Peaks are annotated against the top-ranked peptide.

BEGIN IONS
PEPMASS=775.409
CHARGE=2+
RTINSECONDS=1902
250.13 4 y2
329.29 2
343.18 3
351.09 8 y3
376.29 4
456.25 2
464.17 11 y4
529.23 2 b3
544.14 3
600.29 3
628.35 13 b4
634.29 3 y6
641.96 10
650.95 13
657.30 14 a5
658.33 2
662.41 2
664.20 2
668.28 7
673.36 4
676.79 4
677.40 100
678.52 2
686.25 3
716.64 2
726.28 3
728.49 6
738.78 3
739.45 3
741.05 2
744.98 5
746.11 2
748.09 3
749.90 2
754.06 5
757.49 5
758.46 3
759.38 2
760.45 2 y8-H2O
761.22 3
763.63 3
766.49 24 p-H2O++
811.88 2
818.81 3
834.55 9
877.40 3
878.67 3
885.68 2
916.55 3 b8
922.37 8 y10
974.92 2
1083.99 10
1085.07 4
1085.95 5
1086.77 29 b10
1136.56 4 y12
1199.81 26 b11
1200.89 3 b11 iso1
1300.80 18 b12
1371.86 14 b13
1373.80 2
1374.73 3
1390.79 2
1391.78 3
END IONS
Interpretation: (+229.16)-ALDVGSGSGILTAC(+57.02)
Confidence: near certain
Mods: a TMT 6/10/11-plex tag on the N-terminus and carbamidomethylation on C14; Elemental formula: C62[13C]4H113N16[15N]O23S; Matched intensity: 40%; Cleavages seen: 8 of 13; From protein: Protein-L-isoaspartate(D-aspartate) O-methyltransferase (PCMT1, P22061); Protein positions: 82-95; Neutral mass: 1548.803 Da; Specificity: one end was not made by the enzyme; Order not shown by the fragments: A1-L2, G5-S8, G9-I10

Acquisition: The sample comes from Homo sapiens. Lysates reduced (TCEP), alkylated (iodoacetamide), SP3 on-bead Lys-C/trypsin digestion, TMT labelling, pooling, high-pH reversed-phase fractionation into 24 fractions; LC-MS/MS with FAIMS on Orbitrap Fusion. The sample: material: cell line lysate. For digestion, trypsin was used. Note that the data were acquired on Orbitrap Fusion with CID fragmentation. MS2 resolution: low (0.5 m/z tolerance).